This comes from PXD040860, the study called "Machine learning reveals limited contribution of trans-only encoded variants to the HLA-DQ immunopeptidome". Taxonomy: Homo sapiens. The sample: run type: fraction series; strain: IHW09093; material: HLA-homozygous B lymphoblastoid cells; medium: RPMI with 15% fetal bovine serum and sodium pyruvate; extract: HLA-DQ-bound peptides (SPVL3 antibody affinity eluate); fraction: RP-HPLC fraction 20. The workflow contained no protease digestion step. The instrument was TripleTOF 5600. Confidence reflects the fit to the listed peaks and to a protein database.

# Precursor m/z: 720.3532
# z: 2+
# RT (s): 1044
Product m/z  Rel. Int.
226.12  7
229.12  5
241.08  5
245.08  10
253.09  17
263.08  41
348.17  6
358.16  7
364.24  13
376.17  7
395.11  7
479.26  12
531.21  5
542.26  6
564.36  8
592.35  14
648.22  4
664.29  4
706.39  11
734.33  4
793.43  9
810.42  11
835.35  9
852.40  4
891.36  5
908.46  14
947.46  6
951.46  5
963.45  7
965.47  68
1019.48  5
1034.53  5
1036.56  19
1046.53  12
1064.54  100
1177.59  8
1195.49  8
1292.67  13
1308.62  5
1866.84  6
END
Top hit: ILHDINSDGVLDE (firm, 99%)
Modifications: none; Calculated monoisotopic mass: 1438.6940 Da; Error: -1.5 ppm; Bonds covered: 10 of 12; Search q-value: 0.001; Protein: Nucleobindin-1 (NUCB1, Q02818); Position in protein: 250-262; Measured neutral mass: 1438.692 Da
Fragment ions: 263.08 (y2) | 376.17 (y3) | 734.33 (y7) | 364.24 (b3) | 479.26 (b4) | 592.35 (b5) | 706.39 (b6) | 793.43 (b7) | 908.46 (b8) | 965.47 (b9) | 1064.54 (b10) | 1177.59 (b11) | 1292.67 (b12) | 245.08 (y2-H2O) | 358.16 (y3-H2O) | 1195.49 (y11-H2O) | 1308.62 (y12-H2O) | 947.46 (b9-H2O) | 1046.53 (b10-H2O) | 564.36 (a5) | 1036.56 (a10) | 229.12 (internal DI) | 253.09 (internal HD)